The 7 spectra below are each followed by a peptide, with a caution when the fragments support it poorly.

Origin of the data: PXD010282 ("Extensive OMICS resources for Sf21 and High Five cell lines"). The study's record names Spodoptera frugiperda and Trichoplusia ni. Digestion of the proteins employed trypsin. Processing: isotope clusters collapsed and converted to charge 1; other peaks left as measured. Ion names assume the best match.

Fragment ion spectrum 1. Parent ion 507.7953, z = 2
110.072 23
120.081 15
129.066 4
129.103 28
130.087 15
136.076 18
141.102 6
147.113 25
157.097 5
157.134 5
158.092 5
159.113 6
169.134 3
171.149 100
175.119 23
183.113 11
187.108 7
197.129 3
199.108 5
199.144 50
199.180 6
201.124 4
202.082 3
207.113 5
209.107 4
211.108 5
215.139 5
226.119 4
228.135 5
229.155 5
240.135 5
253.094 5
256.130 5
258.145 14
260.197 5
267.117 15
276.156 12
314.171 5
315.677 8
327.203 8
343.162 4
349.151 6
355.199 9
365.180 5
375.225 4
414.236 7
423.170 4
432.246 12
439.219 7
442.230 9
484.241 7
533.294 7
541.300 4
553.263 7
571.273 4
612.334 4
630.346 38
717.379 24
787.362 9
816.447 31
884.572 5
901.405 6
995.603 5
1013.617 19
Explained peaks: nothing assigned
Proposed sequence: no confident match

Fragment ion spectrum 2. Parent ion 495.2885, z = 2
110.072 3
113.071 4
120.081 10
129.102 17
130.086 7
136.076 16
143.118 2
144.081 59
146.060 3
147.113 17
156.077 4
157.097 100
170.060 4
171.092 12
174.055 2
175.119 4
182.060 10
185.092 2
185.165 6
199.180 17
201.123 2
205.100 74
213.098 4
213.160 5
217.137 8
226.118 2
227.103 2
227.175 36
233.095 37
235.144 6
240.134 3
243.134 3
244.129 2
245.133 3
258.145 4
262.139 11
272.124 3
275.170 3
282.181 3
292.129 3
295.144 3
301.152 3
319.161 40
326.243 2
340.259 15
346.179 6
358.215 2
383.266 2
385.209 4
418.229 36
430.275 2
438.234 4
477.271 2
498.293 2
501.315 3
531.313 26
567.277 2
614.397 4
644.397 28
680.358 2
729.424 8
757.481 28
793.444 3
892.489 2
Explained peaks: 147.113 (y1) | 262.139 (y2) | 319.161 (y3) | 418.229 (y4) | 531.313 (y5) | 644.397 (y6) | 757.481 (y7) | 233.095 (b2) | 346.179 (b3) | 129.102 (y1-H2O) | 130.086 (y1-NH3) | 244.129 (y2-H2O) | 301.152 (y3-H2O) | 205.100 (a2) | 157.097 (VG internal) | 185.165 (LV-CO internal) | 199.180 (IL-CO internal) | 213.160 (LV internal) | 217.137 (MI-CO internal) | 227.175 (IL internal) | 245.133 (MI internal) | 272.124 (VGD internal) | 326.243 (LLV internal) | 340.259 (ILL internal) | 358.215 (MIL internal) | 383.266 (LLVG internal) | 385.209 (LVGD internal)
Proposed sequence: TMILLVGDK (99%)
Mods: none
Intensity explained: 72%
Order taken from the database: T1-M2

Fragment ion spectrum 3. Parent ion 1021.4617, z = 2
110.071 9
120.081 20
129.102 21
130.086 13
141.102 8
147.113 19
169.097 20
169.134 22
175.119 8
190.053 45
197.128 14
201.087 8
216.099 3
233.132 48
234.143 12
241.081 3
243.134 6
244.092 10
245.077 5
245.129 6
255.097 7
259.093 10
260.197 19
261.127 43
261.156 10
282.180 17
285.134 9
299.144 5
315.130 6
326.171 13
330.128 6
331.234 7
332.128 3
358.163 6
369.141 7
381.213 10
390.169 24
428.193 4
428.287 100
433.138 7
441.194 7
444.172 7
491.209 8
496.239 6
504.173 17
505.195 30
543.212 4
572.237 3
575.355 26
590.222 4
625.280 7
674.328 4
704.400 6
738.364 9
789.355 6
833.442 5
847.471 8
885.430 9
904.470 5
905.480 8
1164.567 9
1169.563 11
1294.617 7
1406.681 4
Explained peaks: 147.113 (y1) | 260.197 (y2) | 331.234 (y3) | 428.287 (y4) | 575.355 (y5) | 704.400 (y6) | 833.442 (y7) | 904.470 (y8) | 1164.567 (y10) | 1406.681 (y12) | 261.127 (b2) | 390.169 (b3) | 505.195 (b4) | 129.102 (y1-H2O) | 130.086 (y1-NH3) | 197.128 (b2-CH4SO) | 326.171 (b3-CH4SO) | 441.194 (b4-CH4SO) | 572.237 (b5-CH4SO) | 233.132 (a2) | 141.102 (PA-CO internal) | 169.097 (PA internal) | 201.087 (AE internal) | 241.081 (EE-H2O internal) | 243.134 (LE internal) | 245.077 (ED internal) | 245.129 (FP internal) | 259.093 (EE internal) | 282.180 (PAL internal) | 330.128 (AEE internal) | 332.128 (EMA internal) | 358.163 (LED internal) | 120.081 (imm(F))
Proposed sequence: M(ox)LEDMLEEMAEEFPALK (99%)
Mods: oxidation on M1
Intensity explained: 65%
Order taken from the database: M1-L2, L6-E7, E8-M9

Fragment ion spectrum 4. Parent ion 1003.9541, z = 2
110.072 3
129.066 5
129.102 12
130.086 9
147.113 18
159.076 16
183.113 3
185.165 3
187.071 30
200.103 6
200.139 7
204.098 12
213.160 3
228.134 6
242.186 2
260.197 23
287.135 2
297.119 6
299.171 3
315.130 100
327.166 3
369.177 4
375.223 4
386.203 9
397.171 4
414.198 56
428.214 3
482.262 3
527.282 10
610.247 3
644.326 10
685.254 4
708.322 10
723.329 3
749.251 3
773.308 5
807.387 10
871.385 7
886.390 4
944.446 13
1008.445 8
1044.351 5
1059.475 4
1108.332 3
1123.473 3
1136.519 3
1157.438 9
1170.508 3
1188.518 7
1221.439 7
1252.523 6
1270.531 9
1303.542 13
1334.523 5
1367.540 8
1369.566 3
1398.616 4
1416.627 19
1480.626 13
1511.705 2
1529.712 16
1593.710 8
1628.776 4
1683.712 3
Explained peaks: 147.113 (y1) | 260.197 (y2) | 375.223 (y3) | 708.322 (y6) | 871.385 (y7) | 1008.445 (y8) | 1123.473 (y9) | 1252.523 (y10) | 1367.540 (y11) | 1480.626 (y12) | 1593.710 (y13) | 187.071 (b2) | 315.130 (b3) | 414.198 (b4) | 527.282 (b5) | 1136.519 (b10) | 129.102 (y1-H2O) | 130.086 (y1-NH3) | 242.186 (y2-H2O) | 644.326 (y6-CH4SO) | 807.387 (y7-CH4SO) | 944.446 (y8-CH4SO) | 1059.475 (y9-CH4SO) | 1188.518 (y10-CH4SO) | 1303.542 (y11-CH4SO) | 1416.627 (y12-CH4SO) | 1529.712 (y13-CH4SO) | 1628.776 (y14-CH4SO) | 297.119 (b3-H2O) | 397.171 (b4-NH3) | 1683.712 (b15-CH4SO) | 159.076 (a2) | 287.135 (a3) | 386.203 (a4) | 185.165 (VI-CO internal) | 200.103 (AQ internal) | 200.139 (QV-CO internal) | 213.160 (VI internal) | 228.134 (QV internal) | 299.171 (AQV internal) | 110.072 (imm(H))
Proposed sequence: DAQVILDEDHYGM(ox)EDIK (99%)
Mods: oxidation on M13
Intensity explained: 83%
Order taken from the database: D1-A2, G12-E14

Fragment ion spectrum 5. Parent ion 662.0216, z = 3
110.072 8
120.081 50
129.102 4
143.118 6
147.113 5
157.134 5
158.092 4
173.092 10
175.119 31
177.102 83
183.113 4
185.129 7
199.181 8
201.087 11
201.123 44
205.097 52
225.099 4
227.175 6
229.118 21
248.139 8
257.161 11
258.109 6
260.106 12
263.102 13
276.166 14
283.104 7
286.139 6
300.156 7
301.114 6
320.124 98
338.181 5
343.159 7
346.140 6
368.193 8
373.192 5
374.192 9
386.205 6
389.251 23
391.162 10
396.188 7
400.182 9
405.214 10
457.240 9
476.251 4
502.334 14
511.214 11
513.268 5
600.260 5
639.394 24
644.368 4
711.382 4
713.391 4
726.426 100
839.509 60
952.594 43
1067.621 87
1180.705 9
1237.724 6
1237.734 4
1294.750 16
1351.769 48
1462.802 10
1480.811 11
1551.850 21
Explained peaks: 175.119 (y1) | 276.166 (y2) | 389.251 (y3) | 502.334 (y4) | 639.394 (y5) | 726.426 (y6) | 839.509 (y7) | 952.594 (y8) | 1067.621 (y9) | 1180.705 (y10) | 1237.724 (y11) | 1294.750 (y12) | 1351.769 (y13) | 1480.811 (y14) | 1551.850 (y15) | 205.097 (b2) | 320.124 (b3) | 158.092 (y1-NH3) | 1462.802 (y14-H2O) | 177.102 (a2) | 157.134 (IA-CO internal) | 173.092 (AE-CO internal) | 183.113 (IS-H2O internal) | 185.129 (IA internal) | 199.181 (LI-CO internal) | 201.087 (AE internal) | 201.123 (IS internal) | 225.099 (SH internal) | 227.175 (LI internal) | 229.118 (DI internal) | 258.109 (AEG internal) | 263.102 (FD internal) | 286.139 (GID internal) | 300.156 (DIA internal) | 301.114 (EGGG internal) | 338.181 (ISH internal) | 343.159 (GGID internal) | 110.072 (imm(H)) | 120.081 (imm(F))
Proposed sequence: GFDIAEGGGIDLISHIITR (99%)
Mods: none
Intensity explained: 85%
Order taken from the database: G1-F2

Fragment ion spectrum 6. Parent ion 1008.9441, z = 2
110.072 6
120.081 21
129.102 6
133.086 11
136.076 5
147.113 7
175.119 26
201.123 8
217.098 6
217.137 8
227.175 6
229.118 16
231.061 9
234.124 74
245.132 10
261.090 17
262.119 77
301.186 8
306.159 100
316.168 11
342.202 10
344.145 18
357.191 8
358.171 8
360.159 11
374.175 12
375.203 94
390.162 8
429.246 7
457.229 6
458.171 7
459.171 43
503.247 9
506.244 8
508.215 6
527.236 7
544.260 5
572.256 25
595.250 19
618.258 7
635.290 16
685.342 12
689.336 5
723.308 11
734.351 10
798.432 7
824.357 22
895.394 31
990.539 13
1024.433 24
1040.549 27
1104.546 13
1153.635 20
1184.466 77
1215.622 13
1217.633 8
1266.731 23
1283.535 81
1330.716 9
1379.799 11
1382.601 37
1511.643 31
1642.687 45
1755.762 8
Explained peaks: 175.119 (y1) | 306.159 (y2) | 508.215 (y4) | 595.250 (y5) | 723.308 (y6) | 824.357 (y7) | 895.394 (y8) | 1024.433 (y9) | 1184.466 (y10) | 1283.535 (y11) | 1382.601 (y12) | 1511.643 (y13) | 1642.687 (y14) | 1755.762 (y15) | 262.119 (b2) | 375.203 (b3) | 506.244 (b4) | 635.290 (b5) | 734.351 (b6) | 357.191 (b3-H2O) | 618.258 (b5-NH3) | 234.124 (a2) | 201.123 (EV-CO internal) | 217.137 (IM-CO internal) | 229.118 (EV internal) | 245.132 (IM internal) | 261.090 (ME internal) | 360.159 (MEV internal) | 374.175 (IME internal) | 120.081 (imm(F))
Proposed sequence: NFIMEVVC(cam)EATQSSDMR (99%)
Mods: carbamidomethylation on C8
Intensity explained: 70%
Order taken from the database: N1-F2, S14-D15

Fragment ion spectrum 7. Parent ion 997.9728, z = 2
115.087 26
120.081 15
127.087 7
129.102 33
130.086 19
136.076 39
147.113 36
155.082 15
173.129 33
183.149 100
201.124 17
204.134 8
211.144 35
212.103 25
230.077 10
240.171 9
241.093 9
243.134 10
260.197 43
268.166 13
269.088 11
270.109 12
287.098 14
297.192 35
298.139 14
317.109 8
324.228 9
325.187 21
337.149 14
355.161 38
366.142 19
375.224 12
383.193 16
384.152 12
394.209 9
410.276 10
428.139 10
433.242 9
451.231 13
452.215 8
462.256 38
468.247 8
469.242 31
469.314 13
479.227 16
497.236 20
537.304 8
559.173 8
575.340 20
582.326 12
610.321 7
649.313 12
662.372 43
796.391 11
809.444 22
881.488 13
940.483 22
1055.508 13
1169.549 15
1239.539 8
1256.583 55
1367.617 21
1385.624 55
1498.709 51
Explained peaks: 147.113 (y1) | 260.197 (y2) | 375.224 (y3) | 462.256 (y4) | 575.340 (y5) | 662.372 (y6) | 809.444 (y7) | 940.483 (y8) | 1055.508 (y9) | 1169.549 (y10) | 1256.583 (y11) | 1385.624 (y12) | 1498.709 (y13) | 230.077 (b3) | 287.098 (b4) | 384.152 (b5) | 497.236 (b6) | 610.321 (b7) | 129.102 (y1-H2O) | 130.086 (y1-NH3) | 1367.617 (y12-H2O) | 269.088 (b4-H2O) | 366.142 (b5-H2O) | 479.227 (b6-H2O) | 469.242 (a6) | 582.326 (a7) | 127.087 (GP-CO internal) | 155.082 (GP internal) | 173.129 (SL-CO internal) | 183.149 (PI-CO internal) | 201.124 (SL internal) | 211.144 (PI internal) | 212.103 (GGP internal) | 243.134 (LE internal) | 268.166 (GPI internal) | 317.109 (SND internal) | 324.228 (PIL internal) | 325.187 (GGPI internal) | 120.081 (imm(F))
Proposed sequence: GDGGPILESNDMFSLSDIK (99%)
Mods: none
Intensity explained: 73%
Taxon: Spodoptera frugiperda
Order taken from the database: G1-G3